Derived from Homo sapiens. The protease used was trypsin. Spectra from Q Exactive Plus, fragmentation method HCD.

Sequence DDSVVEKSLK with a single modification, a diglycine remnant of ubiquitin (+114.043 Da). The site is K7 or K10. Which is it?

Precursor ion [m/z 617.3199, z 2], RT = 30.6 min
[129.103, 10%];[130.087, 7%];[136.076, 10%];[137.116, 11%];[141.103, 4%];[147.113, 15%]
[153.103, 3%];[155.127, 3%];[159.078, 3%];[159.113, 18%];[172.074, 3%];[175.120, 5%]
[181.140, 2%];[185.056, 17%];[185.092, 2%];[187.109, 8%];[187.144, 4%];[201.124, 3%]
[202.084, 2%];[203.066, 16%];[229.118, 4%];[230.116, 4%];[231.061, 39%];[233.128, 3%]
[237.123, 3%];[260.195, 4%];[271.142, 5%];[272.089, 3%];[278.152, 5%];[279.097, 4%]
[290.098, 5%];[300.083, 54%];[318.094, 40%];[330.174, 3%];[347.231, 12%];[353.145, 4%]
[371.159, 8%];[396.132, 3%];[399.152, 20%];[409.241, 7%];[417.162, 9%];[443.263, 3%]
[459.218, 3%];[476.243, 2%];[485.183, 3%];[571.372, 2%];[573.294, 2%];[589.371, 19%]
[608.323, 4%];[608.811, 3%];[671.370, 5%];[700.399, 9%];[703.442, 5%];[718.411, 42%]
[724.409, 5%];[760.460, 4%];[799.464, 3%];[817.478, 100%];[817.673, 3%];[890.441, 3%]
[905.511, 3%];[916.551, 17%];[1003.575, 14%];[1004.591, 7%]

The modified residue is K7: DDSVVEK[GG]SLK. The modification must be on K7, not on K10, to fit y(1) at 147.113, y(2) at 260.195 and y(3) at 347.231.

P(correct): 99%
Assignments: 147.113 is y(1) +K, 260.195 is y(2) +L, 347.231 is y(3) +S, 589.371 is y(4) +K[GG], 718.411 is y(5) +E, 817.478 is y(6) +V, 409.241 is y(6)²⁺, 916.551 is y(7) +V, 1003.575 is y(8) +S, 231.061 is b(2) +DD, 318.094 is b(3) +S, 417.162 is b(4) +V, 129.103 is y(1)-H2O, 130.087 is y(1)-NH3, 700.399 is y(5)-H2O, 799.464 is y(6)-H2O, 300.083 is b(3)-H2O, 399.152 is b(4)-H2O, 203.066 is a(2), 290.098 is a(3), 608.323 is prec-H2O²⁺, 608.811 is prec-NH3²⁺, 159.113 is internal SV-CO, 187.109 is internal SV, 201.124 is internal SL, 229.118 is internal VE, 443.263 is internal K[GG]SL, 459.218 is internal EK[GG]S